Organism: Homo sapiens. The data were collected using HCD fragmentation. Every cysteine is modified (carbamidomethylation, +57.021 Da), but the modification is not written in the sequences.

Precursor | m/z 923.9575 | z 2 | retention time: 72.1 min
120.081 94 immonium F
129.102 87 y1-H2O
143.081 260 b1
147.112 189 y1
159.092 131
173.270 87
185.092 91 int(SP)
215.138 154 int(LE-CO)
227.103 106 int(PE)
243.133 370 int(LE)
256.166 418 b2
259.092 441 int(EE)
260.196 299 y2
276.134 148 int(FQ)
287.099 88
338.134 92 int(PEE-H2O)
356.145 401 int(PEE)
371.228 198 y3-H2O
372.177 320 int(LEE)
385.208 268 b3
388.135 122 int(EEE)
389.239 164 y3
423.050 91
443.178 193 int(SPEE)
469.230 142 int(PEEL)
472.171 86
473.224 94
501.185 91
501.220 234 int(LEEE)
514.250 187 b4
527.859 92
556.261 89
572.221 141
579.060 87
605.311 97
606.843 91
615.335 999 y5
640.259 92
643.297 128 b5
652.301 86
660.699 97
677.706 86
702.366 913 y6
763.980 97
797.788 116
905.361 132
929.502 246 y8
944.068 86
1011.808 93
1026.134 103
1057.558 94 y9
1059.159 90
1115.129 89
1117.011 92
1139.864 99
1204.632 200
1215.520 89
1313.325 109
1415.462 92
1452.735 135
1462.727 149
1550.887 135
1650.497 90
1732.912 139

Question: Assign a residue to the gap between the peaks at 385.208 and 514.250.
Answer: Observed 129.042, residue mass 129.043, matched to glutamate (E).

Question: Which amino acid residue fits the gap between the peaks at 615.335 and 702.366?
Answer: Measured gap 87.031 versus residue mass 87.032: a match to serine (S).

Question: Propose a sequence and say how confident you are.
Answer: [+43.0058]-VLEEEFQNISPEELK
P(correct): 0.99
Other contenders: none close

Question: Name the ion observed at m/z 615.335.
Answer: Peak at m/z 615.335, assigned y5: the last 5 residues (PEELK), charge 1+.